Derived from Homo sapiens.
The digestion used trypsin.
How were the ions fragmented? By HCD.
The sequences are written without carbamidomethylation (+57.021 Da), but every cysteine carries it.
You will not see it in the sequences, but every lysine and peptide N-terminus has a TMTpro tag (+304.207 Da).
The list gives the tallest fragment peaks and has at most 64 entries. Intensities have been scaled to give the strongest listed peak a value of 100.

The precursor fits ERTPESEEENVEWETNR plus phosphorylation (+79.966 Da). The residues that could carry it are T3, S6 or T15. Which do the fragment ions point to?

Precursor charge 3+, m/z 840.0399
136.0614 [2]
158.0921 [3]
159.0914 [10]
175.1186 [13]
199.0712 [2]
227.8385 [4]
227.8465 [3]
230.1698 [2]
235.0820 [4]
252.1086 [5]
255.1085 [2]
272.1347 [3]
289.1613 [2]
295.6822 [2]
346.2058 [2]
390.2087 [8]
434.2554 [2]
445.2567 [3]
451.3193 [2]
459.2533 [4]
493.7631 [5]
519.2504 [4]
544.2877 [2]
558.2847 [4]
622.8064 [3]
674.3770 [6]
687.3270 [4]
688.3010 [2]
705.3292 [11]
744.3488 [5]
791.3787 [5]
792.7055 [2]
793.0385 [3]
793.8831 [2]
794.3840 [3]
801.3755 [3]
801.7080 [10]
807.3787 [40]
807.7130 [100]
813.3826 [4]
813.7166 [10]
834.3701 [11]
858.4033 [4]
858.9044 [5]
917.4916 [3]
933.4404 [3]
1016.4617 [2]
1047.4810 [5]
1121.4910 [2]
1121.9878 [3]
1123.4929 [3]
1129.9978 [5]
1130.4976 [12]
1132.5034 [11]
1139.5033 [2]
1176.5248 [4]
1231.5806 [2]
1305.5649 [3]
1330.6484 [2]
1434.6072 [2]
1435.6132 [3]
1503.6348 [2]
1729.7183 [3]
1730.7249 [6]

b3++ at 346.2058, b5++ at 459.2533 and b5 at 917.4916: consistent with S6, not with T3. It is S6, and not T15, that fits y3 at 390.2087, y5 at 705.3292 and y8 at 1047.4810. Site = S6; peptide = ERTPES[+79.9663]EEENVEWETNR.

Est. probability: 99%
Peaks accounted for:
mz,ion
158.0921,y1-NH3
159.0914,imm W
175.1186,y1
272.1347,y2-NH3
289.1613,y2
295.6822,b2++
346.2058,b3++
390.2087,y3
434.2554,b1
459.2533,b5++
493.7631,b6-H3PO4++
519.2504,y4
558.2847,b7-H3PO4++
622.8064,b8-H3PO4++
674.3770,b3-NH3
688.3010,y5-NH3
705.3292,y5
744.3488,b10-H3PO4++
793.8831,b11-H3PO4++
794.3840,b11-H3PO4++ iso1
807.3787,precursor-H3PO4+++
807.7130,precursor-H3PO4+++ iso1
834.3701,y6
858.4033,b12-H3PO4++
858.9044,b12-H3PO4++ iso1
917.4916,b5
933.4404,y7
1047.4810,y8
1176.5248,y9
1305.5649,y10
1434.6072,y11
1435.6132,y11 iso1
1503.6348,y12-H3PO4
1729.7183,y14-H3PO4
1730.7249,y14-H3PO4 iso1